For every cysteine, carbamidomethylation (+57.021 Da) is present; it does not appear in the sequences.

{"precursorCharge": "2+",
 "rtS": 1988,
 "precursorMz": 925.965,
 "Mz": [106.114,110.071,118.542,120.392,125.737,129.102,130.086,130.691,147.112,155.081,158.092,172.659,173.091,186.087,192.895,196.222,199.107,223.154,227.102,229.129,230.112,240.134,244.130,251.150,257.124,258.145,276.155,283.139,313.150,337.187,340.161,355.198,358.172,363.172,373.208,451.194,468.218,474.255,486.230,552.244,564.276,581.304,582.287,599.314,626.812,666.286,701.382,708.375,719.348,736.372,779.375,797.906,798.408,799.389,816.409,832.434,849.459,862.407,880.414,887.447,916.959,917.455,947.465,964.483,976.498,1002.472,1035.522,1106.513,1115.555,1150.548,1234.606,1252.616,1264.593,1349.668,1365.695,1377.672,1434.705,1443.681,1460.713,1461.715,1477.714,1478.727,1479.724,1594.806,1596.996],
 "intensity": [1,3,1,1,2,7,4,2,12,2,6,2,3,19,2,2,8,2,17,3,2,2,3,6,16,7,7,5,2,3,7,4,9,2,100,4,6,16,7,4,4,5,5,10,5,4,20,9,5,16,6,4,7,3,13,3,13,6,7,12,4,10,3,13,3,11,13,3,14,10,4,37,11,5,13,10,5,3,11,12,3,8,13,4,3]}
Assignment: NAATQIHLDADNLTPEK
ID confidence: 0.99
Monoisotopic mass: 1849.9170 Da; Matched intensity: 88%; Cleavages seen: 15 of 16; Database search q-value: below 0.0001; Residues the ladder does not order: N1-A2
Fragment matches: 110.071 -> imm. H; 129.102 -> y1-H2O; 130.086 -> y1-NH3; 147.112 -> y1; 155.081 -> AT-H2O internal; 158.092 -> a2; 173.091 -> AT internal; 186.087 -> b2; 199.107 -> TP internal; 223.154 -> IH-CO internal; 227.102 -> PE internal; 229.129 -> a3; 230.112 -> TQ internal; 244.130 -> AAT internal; 251.150 -> IH internal; 257.124 -> b3; 258.145 -> y2-H2O; 276.155 -> y2; 340.161 -> b4-H2O; 355.198 -> y3-H2O; 358.172 -> b4; 373.208 -> y3; 468.218 -> b5-H2O; 474.255 -> y4; 486.230 -> b5; 581.304 -> b6-H2O; 582.287 -> b6-NH3; 599.314 -> b6; 626.812 -> y11++; 701.382 -> y6; 708.375 -> a7; 719.348 -> b7-NH3; 736.372 -> b7; 797.906 -> y14++; 798.408 -> y14++ M+1; 799.389 -> y7-NH3; 816.409 -> y7; 832.434 -> b8-NH3; 849.459 -> b8; 887.447 -> y8; 916.959 -> parent-H2O++; 917.455 -> parent-NH3++; 947.465 -> b9-NH3; 964.483 -> b9; 1002.472 -> y9; 1035.522 -> b10; 1115.555 -> y10; 1150.548 -> b11; 1234.606 -> y11-H2O; 1252.616 -> y11; 1264.593 -> b12; 1365.695 -> y12; 1377.672 -> b13; 1460.713 -> b14-H2O; 1461.715 -> b14-H2O M+1; 1478.727 -> b14; 1479.724 -> b14 M+1; 1594.806 -> y14

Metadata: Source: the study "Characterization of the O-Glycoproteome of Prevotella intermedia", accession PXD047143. The sample analysed here came from Prevotella intermedia ATCC 25611 = DSM 20706. Experimental condition: strain: ATCC 25611. enzyme=trypsin. What were the spectra measured on? Orbitrap Fusion Lumos.